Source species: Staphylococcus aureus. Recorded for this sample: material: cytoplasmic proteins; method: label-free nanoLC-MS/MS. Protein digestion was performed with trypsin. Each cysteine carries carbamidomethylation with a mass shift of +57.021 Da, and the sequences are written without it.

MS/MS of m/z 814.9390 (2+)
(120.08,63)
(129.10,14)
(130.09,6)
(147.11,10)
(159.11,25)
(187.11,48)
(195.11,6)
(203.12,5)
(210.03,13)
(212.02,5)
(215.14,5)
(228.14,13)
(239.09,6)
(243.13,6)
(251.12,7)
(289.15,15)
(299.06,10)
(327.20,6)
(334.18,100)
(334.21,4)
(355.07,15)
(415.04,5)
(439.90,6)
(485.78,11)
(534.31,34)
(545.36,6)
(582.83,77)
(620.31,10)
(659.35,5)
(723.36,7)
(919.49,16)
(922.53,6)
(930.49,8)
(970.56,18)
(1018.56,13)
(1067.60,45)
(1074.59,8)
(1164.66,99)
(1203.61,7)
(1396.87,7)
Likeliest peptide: SVFMPPPNVDSIVVK
P(correct): 99%
Modified residues: none | Cleavages seen: 7 of 14 | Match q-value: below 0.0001 | Protein's organism: Staphylococcus aureus | Neutral mass: 1627.863 Da | Stretches of unproven order: S1-V2, P7-D10, S11-V14
Peaks accounted for: F immonium = 120.08, y1-H2O = 129.10, y1-NH3 = 130.09, y1 = 147.11, a2 = 159.11, b2 = 187.11, PP internal = 195.11, b3 = 334.18, y9++ = 485.78, y10++ = 534.31, y5 = 545.36, y11++ = 582.83, PPPNVD internal = 620.31, y9 = 970.56, y10 = 1067.60, y11 = 1164.66